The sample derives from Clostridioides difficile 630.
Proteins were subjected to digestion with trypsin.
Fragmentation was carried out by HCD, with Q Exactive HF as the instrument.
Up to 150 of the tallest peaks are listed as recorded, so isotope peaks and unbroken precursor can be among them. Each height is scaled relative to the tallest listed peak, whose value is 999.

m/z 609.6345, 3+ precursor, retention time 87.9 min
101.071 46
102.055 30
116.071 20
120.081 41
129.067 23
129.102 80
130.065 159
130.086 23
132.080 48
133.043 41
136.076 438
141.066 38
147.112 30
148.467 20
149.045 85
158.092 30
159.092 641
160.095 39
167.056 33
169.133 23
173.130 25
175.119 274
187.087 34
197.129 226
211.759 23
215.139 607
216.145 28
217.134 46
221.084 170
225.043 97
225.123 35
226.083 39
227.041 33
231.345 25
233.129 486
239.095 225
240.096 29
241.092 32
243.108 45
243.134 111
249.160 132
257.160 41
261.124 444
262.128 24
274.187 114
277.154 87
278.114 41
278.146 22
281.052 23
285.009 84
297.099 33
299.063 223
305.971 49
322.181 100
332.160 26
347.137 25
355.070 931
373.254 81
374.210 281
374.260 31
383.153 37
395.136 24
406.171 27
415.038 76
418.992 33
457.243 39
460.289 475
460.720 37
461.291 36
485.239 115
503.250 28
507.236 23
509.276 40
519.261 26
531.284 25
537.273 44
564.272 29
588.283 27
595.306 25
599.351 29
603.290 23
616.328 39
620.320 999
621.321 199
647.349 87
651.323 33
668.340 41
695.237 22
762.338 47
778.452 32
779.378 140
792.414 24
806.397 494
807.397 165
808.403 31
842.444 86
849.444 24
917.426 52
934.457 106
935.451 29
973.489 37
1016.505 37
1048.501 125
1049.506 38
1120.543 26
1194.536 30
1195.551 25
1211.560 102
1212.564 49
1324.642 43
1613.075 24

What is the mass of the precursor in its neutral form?
M = (m/z − 1.00728) × 3 = 1825.882 Da.

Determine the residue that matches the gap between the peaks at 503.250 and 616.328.
For a gap of 113.078, the match is leucine or isoleucine (L/I), with residue mass 113.084.

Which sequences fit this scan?
ELPYLYNQWC(+57.02)SVVR
Conf.: high, 99%
Could also be: nothing close

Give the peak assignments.
imm. Q 101.071
a1 102.055
imm. C(cam) 133.043
imm. Y 136.076
y1-NH3 158.092
imm. W 159.092
imm. W 13C 160.095
y1 175.119
a2 215.139
a2 13C 216.145
b2-H2O 225.123
int. PY-CO 233.129
int. NQ 243.108
b2 243.134
int. YL-CO 249.160
y2-NH3 257.160
int. PY 261.124
int. PY 13C 262.128
y2 274.187
int. YL 277.154
int. YN 278.114
int. C(+57.02)SV 347.137
y3 373.254
int. LPY 374.210
y3 13C 374.260
int. YNQ 406.171
y4 460.289
y4 13C 461.291
b4-H2O 485.239
b4 503.250
int. PYLY 537.273
y5-NH3 603.290
b5 616.328
y5 620.320
y5 13C 621.321
y6 806.397
y6 13C 807.397
y6 13C2 808.403
y7-NH3 917.426
y7 934.457
y8 1048.501
y8 13C 1049.506
y9-NH3 1194.536
y9 1211.560
y9 13C 1212.564
y10 1324.642

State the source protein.
Proline--tRNA ligase 2 (proS2, Q18CD7), residues 134 to 147.

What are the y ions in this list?
y1, y2, y3, y4, y5, y6, y7, y8, y9 and y10.